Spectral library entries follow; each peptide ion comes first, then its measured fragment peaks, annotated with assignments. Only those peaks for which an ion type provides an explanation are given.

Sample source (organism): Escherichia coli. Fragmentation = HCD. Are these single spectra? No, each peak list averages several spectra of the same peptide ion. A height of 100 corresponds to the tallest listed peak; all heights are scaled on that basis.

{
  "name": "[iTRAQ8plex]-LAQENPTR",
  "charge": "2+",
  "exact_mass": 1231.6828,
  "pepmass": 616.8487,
  "masses": [158.09, 175.12, 259.14, 305.21, 356.20, 373.22, 390.30, 418.30, 487.27, 489.34, 744.37, 746.44, 815.40, 860.48],
  "heights": [20, 100, 12, 51, 31, 18, 12, 44, 24, 13, 14, 9, 55, 13],
  "assignment": ["y(1)-NH3", "y(1)", "y(2)-NH3", "whole tag", "y(3)-NH3", "y(3)", "a(1)", "b(1)", "y(4)", "b(2)", "y(6)", "b(4)", "y(7)", "b(5)"]
}
Confidence in the match: 0.99

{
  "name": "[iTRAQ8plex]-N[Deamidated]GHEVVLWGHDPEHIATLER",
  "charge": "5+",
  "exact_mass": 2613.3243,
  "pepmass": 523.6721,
  "masses": [102.06, 110.07, 159.09, 167.09, 175.12, 195.09, 201.13, 229.12, 253.10, 287.14, 305.21, 307.67, 310.12, 364.17, 372.19, 420.24, 421.72, 471.26, 477.26, 496.20, 517.26, 518.30, 533.30, 589.34, 614.32, 649.35, 702.42, 743.36, 775.39, 839.48, 1065.58],
  "heights": [7, 100, 16, 3, 14, 6, 6, 5, 7, 2, 7, 13, 6, 3, 29, 10, 19, 9, 11, 2, 4, 10, 5, 24, 3, 2, 6, 2, 3, 3, 7],
  "assignment": ["Imm-E", "Imm-H", "Imm-W", "GH-CO internal", "y(1)", "GH internal", "EV-CO internal", "EV internal", "HD internal", "y(2)-NH3", "whole tag", "b(3)++", "GHD internal", "PEH internal", "b(4)++", "b(1)", "b(5)++", "b(6)++", "b(2)", "WGHD internal", "b(11)+++", "y(4)", "y(9)++", "y(5)", "b(3)", "b(9)++", "y(6)", "b(4)", "b(11)++", "y(7)", "y(9)"]
}
Confidence in the match: 0.99

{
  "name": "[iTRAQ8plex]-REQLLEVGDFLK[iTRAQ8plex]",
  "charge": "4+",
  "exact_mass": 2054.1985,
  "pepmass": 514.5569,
  "masses": [102.06, 129.10, 157.10, 201.12, 211.11, 229.12, 272.13, 282.70, 305.21, 359.71, 416.25, 451.32, 472.80, 537.32, 564.40, 586.85, 615.36, 664.37, 672.88, 718.41, 803.50, 831.50, 916.59, 944.58, 1073.63, 1344.74],
  "heights": [14, 6, 4, 3, 4, 3, 5, 4, 10, 11, 24, 100, 29, 78, 18, 16, 11, 9, 76, 4, 4, 7, 3, 6, 10, 8],
  "assignment": ["Imm-E", "VG-CO internal", "VG internal", "EV-CO internal", "EV-H2O internal", "EV internal", "VGD internal", "y(2)++", "whole tag", "b(3)++", "b(4)++", "y(1)", "b(5)++", "b(6)++", "y(2)", "b(7)++", "b(8)++", "b(9)-NH3++", "b(9)++", "b(3)", "a(4)", "b(4)", "a(5)", "b(5)", "b(6)", "b(9)"]
}
Confidence in the match: 0.99

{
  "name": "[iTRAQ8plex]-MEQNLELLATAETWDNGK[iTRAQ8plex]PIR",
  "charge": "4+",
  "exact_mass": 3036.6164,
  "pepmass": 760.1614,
  "masses": [101.07, 102.06, 104.05, 145.10, 155.08, 159.09, 173.09, 175.12, 185.13, 199.18, 201.09, 215.14, 227.18, 243.13, 302.14, 305.21, 368.23, 385.26, 436.25, 494.82, 552.33, 565.30, 645.37, 693.35, 695.89, 751.91, 795.93, 807.40, 846.46, 881.98, 920.48, 938.52, 988.63, 1049.53, 1103.65, 1162.61, 1289.73, 1390.78],
  "heights": [14, 34, 9, 28, 16, 35, 24, 32, 9, 14, 10, 15, 11, 23, 10, 26, 10, 41, 53, 29, 8, 32, 14, 35, 29, 8, 25, 93, 32, 44, 30, 16, 23, 100, 16, 39, 12, 11],
  "assignment": ["Imm-Q", "Imm-E", "Imm-M", "AT-CO internal", "AT-H2O internal", "Imm-W", "AT internal", "y(1)", "LA internal", "LL-CO internal", "AE internal", "LE-CO internal", "LL internal", "LE internal", "TAE internal", "whole tag", "y(3)-NH3", "y(3)", "b(1)", "y(6)++", "y(7)++", "b(2)", "y(8)++", "b(3)", "y(9)++", "y(10)-NH3++", "y(11)++", "b(4)", "y(12)++", "y(13)++", "b(5)", "y(14)++", "y(6)", "b(6)", "y(7)", "b(7)", "y(8)", "y(9)"]
}
Confidence in the match: 0.99